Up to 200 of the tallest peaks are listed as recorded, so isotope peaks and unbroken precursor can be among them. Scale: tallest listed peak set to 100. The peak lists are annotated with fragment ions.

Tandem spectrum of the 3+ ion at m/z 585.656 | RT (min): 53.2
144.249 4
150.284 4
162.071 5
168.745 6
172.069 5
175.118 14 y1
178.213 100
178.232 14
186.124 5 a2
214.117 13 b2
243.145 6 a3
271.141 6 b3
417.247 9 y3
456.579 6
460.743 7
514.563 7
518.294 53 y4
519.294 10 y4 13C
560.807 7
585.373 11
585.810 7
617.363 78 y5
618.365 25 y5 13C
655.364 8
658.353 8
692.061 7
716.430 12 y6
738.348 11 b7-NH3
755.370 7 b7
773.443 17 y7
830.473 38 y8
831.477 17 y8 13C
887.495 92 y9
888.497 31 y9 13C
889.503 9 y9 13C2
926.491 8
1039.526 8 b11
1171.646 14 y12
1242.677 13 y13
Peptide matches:
- VNGK[GG]AGNLGGGVVTIER (prob. 99%)
Formula: C73H127N25O25 | Monoisotopic mass: 1753.9435 Da | Matched intensity: 70% | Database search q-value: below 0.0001 | Taxon: Homo sapiens | Precursor neutral mass: 1753.946 Da

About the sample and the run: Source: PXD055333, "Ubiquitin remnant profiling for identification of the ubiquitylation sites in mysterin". Material from Homo sapiens was analysed. Conditions of this sample: strain: HEK293T; material: cells; genotype: mysterin RZ finger mutant (H4509A) overexpression; extract: K-ε-GG ubiquitin remnant peptide enrichment. The protein sample was treated with trypsin for digestion. Spectra from Orbitrap Fusion Lumos, fragmentation method HCD.